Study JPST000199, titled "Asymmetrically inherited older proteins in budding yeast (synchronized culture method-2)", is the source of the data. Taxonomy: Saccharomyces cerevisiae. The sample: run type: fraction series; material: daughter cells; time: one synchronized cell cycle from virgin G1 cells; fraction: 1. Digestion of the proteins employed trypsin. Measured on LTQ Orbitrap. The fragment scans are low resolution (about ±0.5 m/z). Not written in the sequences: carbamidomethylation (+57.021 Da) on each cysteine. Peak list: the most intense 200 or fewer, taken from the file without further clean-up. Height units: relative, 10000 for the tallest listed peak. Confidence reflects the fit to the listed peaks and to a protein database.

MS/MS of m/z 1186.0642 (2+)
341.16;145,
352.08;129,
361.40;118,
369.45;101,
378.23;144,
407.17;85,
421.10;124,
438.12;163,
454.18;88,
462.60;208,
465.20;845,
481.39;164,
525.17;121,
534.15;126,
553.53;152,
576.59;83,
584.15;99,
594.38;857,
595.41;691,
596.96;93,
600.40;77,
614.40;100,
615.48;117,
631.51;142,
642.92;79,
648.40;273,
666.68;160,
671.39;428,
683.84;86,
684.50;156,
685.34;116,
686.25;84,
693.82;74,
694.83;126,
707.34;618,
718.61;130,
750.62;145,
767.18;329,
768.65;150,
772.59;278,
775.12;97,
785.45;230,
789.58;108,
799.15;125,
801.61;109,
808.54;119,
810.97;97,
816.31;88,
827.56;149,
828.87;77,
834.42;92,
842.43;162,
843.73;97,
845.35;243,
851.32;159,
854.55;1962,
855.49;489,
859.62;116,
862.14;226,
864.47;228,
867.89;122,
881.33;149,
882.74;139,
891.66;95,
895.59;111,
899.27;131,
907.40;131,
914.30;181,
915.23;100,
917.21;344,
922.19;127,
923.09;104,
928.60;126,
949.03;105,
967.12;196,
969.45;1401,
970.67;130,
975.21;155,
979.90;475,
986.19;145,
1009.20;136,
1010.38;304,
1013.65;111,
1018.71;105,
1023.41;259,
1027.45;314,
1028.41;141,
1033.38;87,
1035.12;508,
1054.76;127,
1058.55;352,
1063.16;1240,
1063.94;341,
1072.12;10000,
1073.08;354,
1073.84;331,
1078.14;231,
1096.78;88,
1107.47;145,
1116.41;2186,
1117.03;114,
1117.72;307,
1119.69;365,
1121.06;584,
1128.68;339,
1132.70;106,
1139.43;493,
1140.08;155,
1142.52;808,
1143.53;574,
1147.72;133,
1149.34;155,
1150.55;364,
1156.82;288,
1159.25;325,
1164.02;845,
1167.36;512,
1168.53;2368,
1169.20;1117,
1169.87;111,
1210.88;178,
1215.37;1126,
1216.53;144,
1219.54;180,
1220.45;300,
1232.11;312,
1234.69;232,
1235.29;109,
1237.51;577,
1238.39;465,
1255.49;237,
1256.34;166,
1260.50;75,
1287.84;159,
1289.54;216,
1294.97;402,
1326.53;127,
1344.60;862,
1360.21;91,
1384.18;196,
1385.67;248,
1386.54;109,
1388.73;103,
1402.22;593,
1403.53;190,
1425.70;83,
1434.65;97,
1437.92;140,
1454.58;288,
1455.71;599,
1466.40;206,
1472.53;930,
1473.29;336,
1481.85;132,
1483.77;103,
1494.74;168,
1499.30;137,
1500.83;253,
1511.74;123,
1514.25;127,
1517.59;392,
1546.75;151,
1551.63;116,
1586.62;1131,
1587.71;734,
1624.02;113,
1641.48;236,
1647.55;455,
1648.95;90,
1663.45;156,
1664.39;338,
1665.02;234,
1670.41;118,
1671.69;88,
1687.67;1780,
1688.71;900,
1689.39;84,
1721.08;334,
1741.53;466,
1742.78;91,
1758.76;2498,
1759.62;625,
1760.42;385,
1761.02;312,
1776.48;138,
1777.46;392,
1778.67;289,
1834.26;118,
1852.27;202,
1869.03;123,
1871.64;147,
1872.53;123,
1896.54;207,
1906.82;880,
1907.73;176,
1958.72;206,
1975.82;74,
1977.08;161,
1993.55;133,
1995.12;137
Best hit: DLPSSIATNQEVFDFLESCAK
Confidence: 0.99
PTMs: only the fixed ones; Monoisotopic mass: 2370.1049 Da; Precursor error: +3.8 ppm; Share of listed intensity explained: 52%
Assignments:
y4+ 465.20
y5+ 594.38
y6+ 707.34
y7+ 854.55
y8+ 969.45
y9+ 1116.41
y10+ 1215.37
y11+ 1344.60
y12+ 1472.53
y13+ 1586.62
y14+ 1687.67
y15+ 1758.76
y17+ 1958.72
y17++ 979.90
y18++ 1023.41
y19++ 1072.12
b8+ 785.45
b10+ 1027.45
b12+ 1255.49
b14+ 1517.59
b17+ 1906.82
y12-H2O+ 1454.58
y12-NH3+ 1455.71
y19-H2O++ 1063.16
b10-NH3+ 1010.38
b11-NH3+ 1139.43
b12-H2O+ 1237.51
b13-NH3+ 1385.67
b15-NH3+ 1647.55
y7+ isotope 855.49
b10+ isotope 1028.41
y10+ isotope 1216.53
b12+ isotope 1256.34
b13-NH3+ isotope 1386.54
y13+ isotope 1587.71
y14+ isotope 1688.71
y15+ isotope 1759.62
b17+ isotope 1907.73